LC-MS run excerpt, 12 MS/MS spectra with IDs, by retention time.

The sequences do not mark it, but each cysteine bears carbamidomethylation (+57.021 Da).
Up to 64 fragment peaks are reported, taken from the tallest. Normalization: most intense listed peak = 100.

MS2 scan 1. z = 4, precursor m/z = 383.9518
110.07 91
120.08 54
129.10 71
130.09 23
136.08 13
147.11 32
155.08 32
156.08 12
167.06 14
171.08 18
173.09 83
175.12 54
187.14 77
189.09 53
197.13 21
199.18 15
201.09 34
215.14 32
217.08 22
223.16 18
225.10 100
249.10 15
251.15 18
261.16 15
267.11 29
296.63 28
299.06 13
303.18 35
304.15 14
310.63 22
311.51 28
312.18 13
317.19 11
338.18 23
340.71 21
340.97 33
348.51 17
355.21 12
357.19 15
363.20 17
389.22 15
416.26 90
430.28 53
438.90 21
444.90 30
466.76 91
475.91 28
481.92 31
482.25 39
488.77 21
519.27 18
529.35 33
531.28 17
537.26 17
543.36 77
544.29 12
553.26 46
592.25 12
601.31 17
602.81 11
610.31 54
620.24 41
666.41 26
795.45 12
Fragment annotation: 147.11 is y1 +K, 355.21 is y3 +AH, 488.77 is y8++, 610.31 is y10++ +DQ, 444.90 is y11+++ +I, 201.09 is b2 +AE, 129.10 is y1-H2O, 130.09 is y1-NH3, 338.18 is y3-NH3, 544.29 is y9-NH3++, 601.31 is y10-H2O++, 173.09 is a2, 110.07 is imm H
Candidate: AEIDQHKQDLAHK, probability 90%
Precursor mass error: +2.5 ppm | Stretches of unproven order: A1-E2, D4-Q5, H6-L10, A11-H12

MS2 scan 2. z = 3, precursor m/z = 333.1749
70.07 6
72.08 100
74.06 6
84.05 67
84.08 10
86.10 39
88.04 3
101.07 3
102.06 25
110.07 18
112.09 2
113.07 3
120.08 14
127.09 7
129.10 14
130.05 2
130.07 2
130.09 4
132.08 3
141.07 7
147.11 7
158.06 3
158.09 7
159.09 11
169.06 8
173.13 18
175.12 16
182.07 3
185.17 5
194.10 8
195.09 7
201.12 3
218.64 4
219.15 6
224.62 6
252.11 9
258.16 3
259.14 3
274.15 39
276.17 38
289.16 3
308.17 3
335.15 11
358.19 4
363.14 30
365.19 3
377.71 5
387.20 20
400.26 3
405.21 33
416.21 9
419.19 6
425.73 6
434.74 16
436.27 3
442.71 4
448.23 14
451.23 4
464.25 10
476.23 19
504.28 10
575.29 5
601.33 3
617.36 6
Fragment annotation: 175.12 is y1 +R, 276.17 is y2 +T, 405.21 is y3 +E, 504.28 is y4 +V, 617.36 is y5 +L, 377.71 is y6++ +H, 434.74 is y8++ +GG, 158.09 is y1-NH3, 259.14 is y2-NH3, 387.20 is y3-H2O, 194.10 is y3-H2O++, 425.73 is y8-H2O++, 169.06 is b2-H2O, 363.14 is b4-H2O, 182.07 is b4-H2O++, 476.23 is b5-H2O, 575.29 is b6-H2O, 102.06 is a1, 195.09 is GH internal, 252.11 is GGH internal, 308.17 is GHL internal, 365.19 is GGHL internal, 72.08 is imm V, 74.06 is imm T, 84.05 is imm E-H2O, 86.10 is imm L/I, 110.07 is imm H, 112.09 is imm R-NH3
Candidate: EGGHLVETR, probability 99%
Precursor mass error: +4.0 ppm | Source protein: Vab-10 (WBGene00097822, A0A2A6BT21) | Organism: Pristionchus pacificus | Stretches of unproven order: none

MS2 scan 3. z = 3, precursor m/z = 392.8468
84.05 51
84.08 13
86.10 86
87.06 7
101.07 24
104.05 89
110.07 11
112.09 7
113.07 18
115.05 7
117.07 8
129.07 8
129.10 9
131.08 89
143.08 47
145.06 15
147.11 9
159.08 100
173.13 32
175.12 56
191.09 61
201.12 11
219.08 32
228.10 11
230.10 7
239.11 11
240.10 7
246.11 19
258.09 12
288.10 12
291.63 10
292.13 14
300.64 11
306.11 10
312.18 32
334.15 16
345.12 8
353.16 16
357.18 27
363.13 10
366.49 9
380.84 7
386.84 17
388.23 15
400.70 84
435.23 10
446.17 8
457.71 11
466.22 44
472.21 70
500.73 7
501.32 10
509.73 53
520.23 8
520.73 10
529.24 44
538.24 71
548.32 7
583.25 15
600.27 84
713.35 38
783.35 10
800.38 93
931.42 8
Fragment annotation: 175.12 is y1 +R, 312.18 is y2 +H, 472.21 is y3 +C, 600.27 is y4 +Q, 300.64 is y4++, 713.35 is y5 +L, 357.18 is y5++, 800.38 is y6 +S, 400.70 is y6++, 931.42 is y7 +M, 466.22 is y7++, 509.73 is y8++ +S, 538.24 is y9++ +G, 159.08 is b2 +TG, 246.11 is b3 +S, 583.25 is y4-NH3, 292.13 is y4-NH3++, 783.35 is y6-NH3, 457.71 is y7-NH3++, 500.73 is y8-H2O++, 529.24 is y9-H2O++, 228.10 is b3-H2O, 446.17 is b5-H2O, 131.08 is a2, 386.84 is prec-H2O+++, 117.07 is GS-CO internal, 145.06 is GS internal, 173.13 is SL-CO internal, 191.09 is SM-CO internal, 201.12 is SL internal, 219.08 is SM internal, 288.10 is SMS-H2O internal, 306.11 is SMS internal, 363.13 is GSMS internal, 84.05 is imm Q-NH3, 86.10 is imm L/I, 101.07 is imm Q, 104.05 is imm M, 110.07 is imm H, 112.09 is imm R-NH3
Candidate: TGSMSLQCHR, probability 99%
Precursor mass error: +0.9 ppm | Source protein: Lam-1 (WBGene00098403, A0A2A6CB13) | Organism: Pristionchus pacificus | Stretches of unproven order: none

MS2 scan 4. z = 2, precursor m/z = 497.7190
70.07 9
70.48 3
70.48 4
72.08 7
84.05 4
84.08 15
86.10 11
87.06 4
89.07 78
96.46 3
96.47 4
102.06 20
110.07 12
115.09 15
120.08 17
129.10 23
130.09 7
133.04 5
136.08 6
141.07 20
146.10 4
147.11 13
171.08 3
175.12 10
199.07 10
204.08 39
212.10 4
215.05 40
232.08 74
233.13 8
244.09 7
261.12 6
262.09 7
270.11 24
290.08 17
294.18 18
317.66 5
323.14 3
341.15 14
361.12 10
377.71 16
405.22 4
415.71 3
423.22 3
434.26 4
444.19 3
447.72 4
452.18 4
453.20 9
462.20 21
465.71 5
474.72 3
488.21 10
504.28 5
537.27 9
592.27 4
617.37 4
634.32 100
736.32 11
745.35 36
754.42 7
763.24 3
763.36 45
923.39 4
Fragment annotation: 147.11 is y1 +K, 294.18 is y2 +F, 423.22 is y3 +E, 537.27 is y4 +N, 634.32 is y5 +P, 317.66 is y5++, 763.36 is y6 +E, 923.39 is y7 +C, 462.20 is y7++, 232.08 is b2 +AC, 361.12 is b3 +E, 129.10 is y1-H2O, 130.09 is y1-NH3, 405.22 is y3-H2O, 745.35 is y6-H2O, 453.20 is y7-H2O++, 204.08 is a2, 212.10 is PN internal, 244.09 is NE internal, 262.09 is CE-CO internal, 290.08 is CE internal, 323.14 is EPN-H2O internal, 341.15 is EPN internal, 488.21 is PNEF internal, 70.07 is imm P, 84.05 is imm E-H2O, 84.08 is imm K-NH3, 87.06 is imm N, 102.06 is imm E, 120.08 is imm F, 133.04 is imm C(cam)
Candidate: ACEPNEFK, probability 99%
Precursor mass error: +0.9 ppm | Source protein: Basement membrane-specific heparan sulfate proteoglycan core protein (WBGene00099475, A0A8R1YA67) | Organism: Pristionchus pacificus | Stretches of unproven order: none

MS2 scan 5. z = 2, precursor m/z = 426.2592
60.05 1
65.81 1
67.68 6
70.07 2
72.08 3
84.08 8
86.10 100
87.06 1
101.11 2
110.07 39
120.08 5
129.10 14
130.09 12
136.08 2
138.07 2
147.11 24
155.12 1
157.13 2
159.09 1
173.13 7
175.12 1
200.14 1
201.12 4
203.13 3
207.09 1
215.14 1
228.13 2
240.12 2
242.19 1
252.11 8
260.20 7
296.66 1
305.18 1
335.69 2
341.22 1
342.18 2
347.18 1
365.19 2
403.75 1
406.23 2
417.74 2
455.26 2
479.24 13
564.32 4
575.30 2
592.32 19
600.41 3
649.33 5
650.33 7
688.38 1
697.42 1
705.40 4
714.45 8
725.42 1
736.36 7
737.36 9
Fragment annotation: 147.11 is y1 +K, 260.20 is y2 +L, 600.41 is y5 +LNI, 714.45 is y6 +N, 252.11 is b2 +HN, 365.19 is b3 +L, 479.24 is b4 +N, 240.12 is b4++, 592.32 is b5 +I, 296.66 is b5++, 705.40 is b6 +L, 129.10 is y1-H2O, 130.09 is y1-NH3, 242.19 is y2-H2O, 697.42 is y6-NH3, 347.18 is b3-H2O, 575.30 is b5-NH3, 688.38 is b6-NH3, 564.32 is a5, 417.74 is prec-NH3++, 200.14 is NL-CO internal, 228.13 is NL internal, 341.22 is LNI internal, 342.18 is NLN internal, 455.26 is NLNI internal, 84.08 is imm K-NH3, 86.10 is imm L/I, 87.06 is imm N, 101.11 is imm K, 110.07 is imm H
Candidate: HNLNILK, probability 99%
Precursor mass error: +1.6 ppm | Stretches of unproven order: none
Another precursor seems to contribute: LSGWTSAK (2+), giving 201.12 is b2, 305.18 is y3, 406.23 is y4, 649.33 is y6, 736.36 is y7

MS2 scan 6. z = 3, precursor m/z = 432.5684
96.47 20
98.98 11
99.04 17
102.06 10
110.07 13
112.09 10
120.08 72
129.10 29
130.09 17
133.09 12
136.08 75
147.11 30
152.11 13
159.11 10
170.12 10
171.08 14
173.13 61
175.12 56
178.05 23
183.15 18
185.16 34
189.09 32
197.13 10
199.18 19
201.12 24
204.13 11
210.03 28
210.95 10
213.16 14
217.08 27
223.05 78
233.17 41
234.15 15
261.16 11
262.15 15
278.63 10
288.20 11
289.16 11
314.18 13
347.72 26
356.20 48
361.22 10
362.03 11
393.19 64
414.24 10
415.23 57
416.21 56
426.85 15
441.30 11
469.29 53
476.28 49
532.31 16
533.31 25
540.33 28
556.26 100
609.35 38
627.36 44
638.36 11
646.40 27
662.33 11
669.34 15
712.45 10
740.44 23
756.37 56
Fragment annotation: 175.12 is y1 +R, 262.15 is y2 +S, 393.19 is y3 +M, 556.26 is y4 +Y, 278.63 is y4++, 669.34 is y5 +L, 756.37 is y6 +S, 356.20 is b3 +RAQ, 469.29 is b4 +L, 540.33 is b5 +A, 627.36 is b6 +S, 314.18 is b6++, 740.44 is b7 +L, 609.35 is b6-H2O, 441.30 is a4, 112.09 is imm R-NH3, 136.08 is imm Y
Candidate: RAQLASLYMSR, probability 99%
Precursor mass error: +1.4 ppm | Source protein: RNA binding protein (WBGene00109653, A0A2A6B4H2) | Organism: Pristionchus pacificus | Stretches of unproven order: R1-Q3

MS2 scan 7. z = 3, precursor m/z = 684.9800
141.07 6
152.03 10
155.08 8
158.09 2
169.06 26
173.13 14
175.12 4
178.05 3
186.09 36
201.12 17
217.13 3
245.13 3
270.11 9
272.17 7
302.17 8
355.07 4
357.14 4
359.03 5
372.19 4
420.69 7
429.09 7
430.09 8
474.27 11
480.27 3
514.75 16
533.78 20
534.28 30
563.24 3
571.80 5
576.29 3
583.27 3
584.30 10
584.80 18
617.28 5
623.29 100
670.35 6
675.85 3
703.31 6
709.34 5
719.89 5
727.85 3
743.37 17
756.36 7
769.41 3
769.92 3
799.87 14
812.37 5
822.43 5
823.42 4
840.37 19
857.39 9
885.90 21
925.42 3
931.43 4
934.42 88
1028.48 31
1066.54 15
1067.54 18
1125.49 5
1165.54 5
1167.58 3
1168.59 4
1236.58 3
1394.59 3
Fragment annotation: 175.12 is y1 +R, 474.27 is y4 +EGL, 743.37 is y7 +PGD, 372.19 is y7++, 931.43 is y9 +GM, 1028.48 is y10 +P, 514.75 is y10++, 1165.54 is y11 +H, 583.27 is y11++, 1236.58 is y12 +A, 727.85 is y14++ +AF, 756.36 is y15++ +G, 799.87 is y16++ +S, 857.39 is y17++ +D, 885.90 is y18++ +G, 934.42 is y19++ +P, 623.29 is y19+++, 186.09 is b2 +GQ, 925.42 is y19-H2O++, 169.06 is b2-NH3, 158.09 is a2, 155.08 is PG internal, 270.11 is PGD internal, 357.14 is PGDS internal
Candidate: GQPGDSGAFAHPGMPGDEGLR, probability 99%
Precursor mass error: +3.0 ppm | Source protein: Emb-9 (WBGene00092082, A0A2A6BQ56) | Organism: Pristionchus pacificus | Stretches of unproven order: G1-Q2, A8-F9, G13-M14, P15-D17, E18-L20

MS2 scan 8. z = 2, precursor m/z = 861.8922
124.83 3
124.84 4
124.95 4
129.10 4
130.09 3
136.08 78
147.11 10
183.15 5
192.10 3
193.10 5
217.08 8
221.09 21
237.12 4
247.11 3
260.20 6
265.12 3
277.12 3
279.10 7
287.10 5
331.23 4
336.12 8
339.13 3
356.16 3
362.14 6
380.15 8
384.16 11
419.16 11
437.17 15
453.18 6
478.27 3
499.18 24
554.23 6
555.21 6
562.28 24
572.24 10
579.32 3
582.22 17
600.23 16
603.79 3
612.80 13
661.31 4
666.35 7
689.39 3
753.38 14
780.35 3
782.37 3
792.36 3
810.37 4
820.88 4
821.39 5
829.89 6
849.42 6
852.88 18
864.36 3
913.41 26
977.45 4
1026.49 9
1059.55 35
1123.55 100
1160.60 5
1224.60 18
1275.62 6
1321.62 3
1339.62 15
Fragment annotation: 147.11 is y1 +K, 260.20 is y2 +I, 331.23 is y3 +A, 478.27 is y4 +M[+15.9949], 579.32 is y5 +T, 666.35 is y6 +S, 753.38 is y7 +S, 913.41 is y8 +C, 1026.49 is y9 +I, 1123.55 is y10 +P, 562.28 is y10++, 1224.60 is y11 +T, 612.80 is y11++, 1339.62 is y12 +D, 780.35 is y14++ +GY, 221.09 is b2 +YG, 384.16 is b3 +Y, 499.18 is b4 +D, 600.23 is b5 +T, 810.37 is b7 +PI, 129.10 is y1-H2O, 130.09 is y1-NH3, 689.39 is y7-CH4SO, 849.42 is y8-CH4SO, 1059.55 is y10-CH4SO, 1160.60 is y11-CH4SO, 603.79 is y11-H2O++, 1275.62 is y12-CH4SO, 1321.62 is y12-H2O, 661.31 is y12-H2O++, 582.22 is b5-H2O, 792.36 is b7-H2O, 193.10 is a2, 356.16 is a3, 572.24 is a5, 782.37 is a7, 829.89 is prec-CH4SO++, 852.88 is prec-H2O++, 217.08 is DT internal, 279.10 is YD internal, 336.12 is GYD internal, 362.14 is YDT-H2O internal, 380.15 is YDT internal, 437.17 is GYDT internal, 136.08 is imm Y
Candidate: YGYDTPICSSTM[+15.9949]AIK, probability 99%
Precursor mass error: +3.4 ppm | Source protein: Vha-19 (WBGene00114854, A0A2A6CIZ8) | Organism: Pristionchus pacificus | Stretches of unproven order: none

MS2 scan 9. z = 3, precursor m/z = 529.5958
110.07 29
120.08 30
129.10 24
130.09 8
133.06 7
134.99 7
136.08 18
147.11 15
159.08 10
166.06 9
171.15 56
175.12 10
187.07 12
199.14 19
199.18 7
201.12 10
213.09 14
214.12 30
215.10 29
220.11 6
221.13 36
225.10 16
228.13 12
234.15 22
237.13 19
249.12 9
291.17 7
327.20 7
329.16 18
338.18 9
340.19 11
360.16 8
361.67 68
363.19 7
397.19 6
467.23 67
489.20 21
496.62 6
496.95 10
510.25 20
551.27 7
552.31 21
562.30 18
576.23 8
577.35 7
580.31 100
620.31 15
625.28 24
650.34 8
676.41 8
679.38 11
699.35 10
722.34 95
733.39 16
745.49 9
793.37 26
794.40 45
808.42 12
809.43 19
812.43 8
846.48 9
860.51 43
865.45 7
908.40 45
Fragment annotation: 147.11 is y1 +K, 234.15 is y2 +S, 363.19 is y3 +E, 510.25 is y4 +F, 625.28 is y5 +D, 722.34 is y6 +P, 361.67 is y6++, 793.37 is y7 +A, 397.19 is y7++, 908.40 is y8 +D, 225.10 is b2 +HS, 338.18 is b3 +L, 467.23 is b4 +E, 580.31 is b5 +I, 679.38 is b6 +V, 340.19 is b6++, 794.40 is b7 +D, 865.45 is b8 +A, 129.10 is y1-H2O, 130.09 is y1-NH3, 562.30 is b5-H2O, 552.31 is a5, 159.08 is DA-CO internal, 187.07 is DA internal, 201.12 is SL internal, 213.09 is PD internal, 215.10 is VD internal, 360.16 is PDF internal, 489.20 is PDFE internal, 576.23 is PDFES internal, 110.07 is imm H, 120.08 is imm F
Candidate: HSLEIVDAPDFESK, probability 99%
Precursor mass error: +2.0 ppm | Source protein: START domain-containing protein (WBGene00094734, A0A2A6BUI0) | Organism: Pristionchus pacificus | Stretches of unproven order: H1-S2

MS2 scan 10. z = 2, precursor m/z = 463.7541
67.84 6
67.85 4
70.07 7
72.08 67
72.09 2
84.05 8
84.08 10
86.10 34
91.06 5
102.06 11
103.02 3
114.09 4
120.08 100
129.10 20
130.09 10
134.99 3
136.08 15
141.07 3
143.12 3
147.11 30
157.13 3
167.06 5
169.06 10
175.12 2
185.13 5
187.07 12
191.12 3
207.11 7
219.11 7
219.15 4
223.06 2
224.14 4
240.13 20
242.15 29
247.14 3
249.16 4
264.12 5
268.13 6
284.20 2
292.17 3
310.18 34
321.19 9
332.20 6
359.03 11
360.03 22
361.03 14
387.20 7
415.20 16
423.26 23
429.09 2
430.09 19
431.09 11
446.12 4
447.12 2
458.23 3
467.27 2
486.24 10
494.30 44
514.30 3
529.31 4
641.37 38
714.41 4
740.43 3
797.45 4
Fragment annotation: 147.11 is y1 +K, 310.18 is y2 +Y, 423.26 is y3 +L, 494.30 is y4 +A, 641.37 is y5 +F, 321.19 is y5++, 740.43 is y6 +V, 797.45 is y7 +G, 187.07 is b2 +EG, 129.10 is y1-H2O, 130.09 is y1-NH3, 292.17 is y2-H2O, 169.06 is b2-H2O, 268.13 is b3-H2O, 415.20 is b4-H2O, 486.24 is b5-H2O, 102.06 is a1, 157.13 is AL-CO internal, 185.13 is AL internal, 191.12 is FA-CO internal, 219.11 is FA internal, 219.15 is VF-CO internal, 247.14 is VF internal, 332.20 is FAL internal, 72.08 is imm V, 84.05 is imm E-H2O, 84.08 is imm K-NH3, 86.10 is imm L/I, 120.08 is imm F, 136.08 is imm Y
Candidate: EGVFALYK, probability 99%
Precursor mass error: +2.9 ppm | Stretches of unproven order: none

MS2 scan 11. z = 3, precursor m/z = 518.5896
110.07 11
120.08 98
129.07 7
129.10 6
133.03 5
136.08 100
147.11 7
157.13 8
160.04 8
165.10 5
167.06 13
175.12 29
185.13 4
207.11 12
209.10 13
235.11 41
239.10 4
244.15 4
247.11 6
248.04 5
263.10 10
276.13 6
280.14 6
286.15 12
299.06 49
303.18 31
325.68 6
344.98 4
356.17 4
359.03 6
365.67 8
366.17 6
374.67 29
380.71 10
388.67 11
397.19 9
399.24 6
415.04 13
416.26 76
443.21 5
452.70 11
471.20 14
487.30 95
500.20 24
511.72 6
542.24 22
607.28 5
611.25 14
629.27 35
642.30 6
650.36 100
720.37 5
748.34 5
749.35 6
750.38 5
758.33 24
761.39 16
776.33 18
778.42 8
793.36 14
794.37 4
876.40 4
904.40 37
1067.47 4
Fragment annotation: 175.12 is y1 +R, 303.18 is y2 +Q, 416.26 is y3 +L, 487.30 is y4 +A, 244.15 is y4++, 650.36 is y5 +Y, 325.68 is y5++, 778.42 is y6 +Q, 263.10 is b2 +DF, 471.20 is b4 +AH, 542.24 is b5 +A, 629.27 is b6 +S, 776.33 is b7 +F, 388.67 is b7++, 904.40 is b8 +Q, 452.70 is b8++, 1067.47 is b9 +Y, 286.15 is y2-NH3, 399.24 is y3-NH3, 761.39 is y6-NH3, 611.25 is b6-H2O, 758.33 is b7-H2O, 235.11 is a2, 443.21 is a4, 748.34 is a7, 876.40 is a8, 157.13 is AL-CO internal, 185.13 is AL internal, 209.10 is AH internal, 276.13 is FQ internal, 280.14 is AHA internal, 356.17 is FAH internal, 110.07 is imm H, 120.08 is imm F, 136.08 is imm Y
Candidate: DFAHASFQYALQR, probability 99%
Precursor mass error: +3.0 ppm | Source protein: Isocitrate dehydrogenase [NADP] (WBGene00093731, A0A454Y1E7) | Organism: Pristionchus pacificus | Stretches of unproven order: D1-F2, A3-H4

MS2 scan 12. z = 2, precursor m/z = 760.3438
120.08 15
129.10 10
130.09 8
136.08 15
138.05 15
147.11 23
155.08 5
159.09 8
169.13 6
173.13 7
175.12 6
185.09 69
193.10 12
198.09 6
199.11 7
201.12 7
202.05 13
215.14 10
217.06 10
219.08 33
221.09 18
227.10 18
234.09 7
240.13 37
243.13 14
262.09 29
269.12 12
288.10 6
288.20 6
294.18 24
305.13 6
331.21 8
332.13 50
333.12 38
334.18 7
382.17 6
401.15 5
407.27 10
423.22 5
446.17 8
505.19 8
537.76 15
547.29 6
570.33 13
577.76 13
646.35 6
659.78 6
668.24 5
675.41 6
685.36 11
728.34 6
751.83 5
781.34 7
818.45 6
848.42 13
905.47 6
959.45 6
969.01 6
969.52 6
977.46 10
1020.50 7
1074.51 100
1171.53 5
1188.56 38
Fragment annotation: 147.11 is y1 +K, 294.18 is y2 +F, 407.27 is y3 +L, 570.33 is y4 +Y, 685.36 is y5 +D, 848.42 is y6 +Y, 977.46 is y7 +E, 1074.51 is y8 +P, 537.76 is y8++, 1188.56 is y9 +N, 185.09 is b2 +[+42.0106]-AA, 332.13 is b3 +M[+15.9949], 446.17 is b4 +N, 129.10 is y1-H2O, 130.09 is y1-NH3, 959.45 is y7-H2O, 1171.53 is y9-NH3, 659.78 is y10-NH3++, 382.17 is b4-CH4SO, 728.34 is prec-CH4SO++, 751.83 is prec-NH3++, 199.11 is PE-CO internal, 219.08 is AM[+15.9949] internal, 227.10 is PE internal, 234.09 is M[+15.9949]N-CO internal, 262.09 is M[+15.9949]N internal, 333.12 is AM[+15.9949]N internal, 505.19 is PEYD internal, 781.34 is PEYDYL internal, 120.08 is imm F, 136.08 is imm Y
Candidate: [+42.0106]-AAM[+15.9949]NPEYDYLFK, probability 99%
Precursor mass error: +1.9 ppm | Stretches of unproven order: A1-A2

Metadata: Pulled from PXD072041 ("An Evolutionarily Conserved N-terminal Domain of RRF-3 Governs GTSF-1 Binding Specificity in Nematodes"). The study covers Caenorhabditis briggsae and Pristionchus pacificus. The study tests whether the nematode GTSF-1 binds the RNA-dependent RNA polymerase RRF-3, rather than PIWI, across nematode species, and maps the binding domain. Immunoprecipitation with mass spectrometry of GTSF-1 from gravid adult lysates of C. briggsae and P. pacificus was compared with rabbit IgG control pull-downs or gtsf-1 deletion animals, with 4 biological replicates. Sample conditions: material: whole animals (gravid adults); genotype: wild type; treatment: IgG control (rabbit IgG); time: adult; extract: immunoprecipitation. Proteins were cut into peptides with trypsin. MS2 spectra: HCD, acquired on Q Exactive Plus.